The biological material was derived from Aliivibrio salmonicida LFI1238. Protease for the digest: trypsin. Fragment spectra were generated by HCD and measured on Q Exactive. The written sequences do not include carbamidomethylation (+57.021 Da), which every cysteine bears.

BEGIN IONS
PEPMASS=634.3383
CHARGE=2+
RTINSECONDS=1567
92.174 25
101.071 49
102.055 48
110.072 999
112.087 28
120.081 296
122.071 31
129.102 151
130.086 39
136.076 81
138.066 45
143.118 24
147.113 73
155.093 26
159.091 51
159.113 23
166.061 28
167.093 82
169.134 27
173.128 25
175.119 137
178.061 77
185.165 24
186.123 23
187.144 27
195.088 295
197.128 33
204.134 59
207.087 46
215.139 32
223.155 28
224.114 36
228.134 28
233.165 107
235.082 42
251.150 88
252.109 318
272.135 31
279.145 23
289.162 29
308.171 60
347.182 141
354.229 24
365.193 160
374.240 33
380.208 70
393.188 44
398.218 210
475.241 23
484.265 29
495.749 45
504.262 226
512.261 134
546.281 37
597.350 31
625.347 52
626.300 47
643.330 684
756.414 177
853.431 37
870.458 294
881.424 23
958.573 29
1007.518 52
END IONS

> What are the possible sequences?
FLHNIPAWNR, 0.99

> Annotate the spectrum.
ion	m/z
y1	175.12
y2	289.16
y3	475.24
y4	546.28
y5	643.33
y6	756.41
y7	870.46
y8	1007.52
y8 2+	504.26
b3	398.22
b4	512.26
b5	625.35
y2-NH3	272.14
y5-NH3	626.30
y7-NH3	853.43
y8-NH3 2+	495.75
b3-H2O	380.21
a2	233.17
a4	484.27
a5	597.35
int. LH-CO	223.16
int. HN-CO	224.11
int. NI	228.13
int. LH	251.15
int. HN	252.11
int. LHN	365.19
Imm-H	110.07
Imm-R-NH3	112.09
Imm-F	120.08
Imm-W	159.09

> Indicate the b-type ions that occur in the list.
b3, b4 and b5.

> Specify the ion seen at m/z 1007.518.
The signal at m/z 1007.518 is annotated y8: the last 8 residues (HNIPAWNR), charge 1+.

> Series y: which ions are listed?
y1, y2, y3, y4, y5, y6, y7 and y8.

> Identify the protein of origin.
Dyp-type peroxidase (VSAL_I2360, B6EJR3), residues 177 to 186.